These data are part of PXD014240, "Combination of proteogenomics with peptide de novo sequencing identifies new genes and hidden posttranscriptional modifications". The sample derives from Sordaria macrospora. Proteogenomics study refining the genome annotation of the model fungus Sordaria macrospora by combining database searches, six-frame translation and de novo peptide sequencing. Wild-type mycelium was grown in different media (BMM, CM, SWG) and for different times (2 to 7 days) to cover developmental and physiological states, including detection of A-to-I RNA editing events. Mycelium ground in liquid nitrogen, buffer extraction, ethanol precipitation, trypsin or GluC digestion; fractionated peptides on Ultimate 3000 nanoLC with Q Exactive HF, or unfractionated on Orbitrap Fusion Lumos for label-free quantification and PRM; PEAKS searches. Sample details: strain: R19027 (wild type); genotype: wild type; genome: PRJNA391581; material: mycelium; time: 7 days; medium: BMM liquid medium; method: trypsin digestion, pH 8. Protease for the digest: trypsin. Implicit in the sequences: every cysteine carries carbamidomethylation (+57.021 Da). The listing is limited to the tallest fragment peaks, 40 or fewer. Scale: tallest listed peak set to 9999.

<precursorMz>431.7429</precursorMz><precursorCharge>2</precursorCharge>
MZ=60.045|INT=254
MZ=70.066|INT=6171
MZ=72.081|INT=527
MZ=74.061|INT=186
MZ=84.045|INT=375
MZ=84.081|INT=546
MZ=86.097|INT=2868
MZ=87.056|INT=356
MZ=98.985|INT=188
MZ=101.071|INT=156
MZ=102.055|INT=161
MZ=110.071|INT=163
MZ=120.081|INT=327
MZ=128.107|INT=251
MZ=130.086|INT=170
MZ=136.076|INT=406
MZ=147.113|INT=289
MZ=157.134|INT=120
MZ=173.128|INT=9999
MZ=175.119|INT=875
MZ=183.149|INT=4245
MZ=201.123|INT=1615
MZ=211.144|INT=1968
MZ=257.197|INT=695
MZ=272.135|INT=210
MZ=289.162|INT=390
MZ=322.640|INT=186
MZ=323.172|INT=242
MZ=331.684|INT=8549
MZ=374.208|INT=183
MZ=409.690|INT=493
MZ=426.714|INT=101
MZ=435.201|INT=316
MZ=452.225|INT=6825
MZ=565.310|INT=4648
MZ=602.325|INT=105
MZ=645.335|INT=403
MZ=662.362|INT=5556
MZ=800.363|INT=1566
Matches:
  SLPLYNR (prob. 0.99)
Mods: none
Elemental formula: C39H63N11O11
Monoisotopic mass: 861.4709 Da
Cleavages seen: 5 of 6
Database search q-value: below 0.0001
Species: Sordaria macrospora
Fragment ions: a2+ = 173.128, y5++ = 331.684, y3+ = 452.225, P immonium = 70.066, y5+ = 662.362, y4+ = 565.310, int LP-CO = 183.149, L/I immonium = 86.097, int LP = 211.144, b2+ = 201.123, y1+ = 175.119, Y immonium = 136.076, y5-NH3+ = 645.335, y2+ = 289.162, N immonium = 87.056, y3-NH3+ = 435.201, a1+ = 60.045, y5-NH3++ = 323.172, y2-NH3+ = 272.135, int PLY = 374.208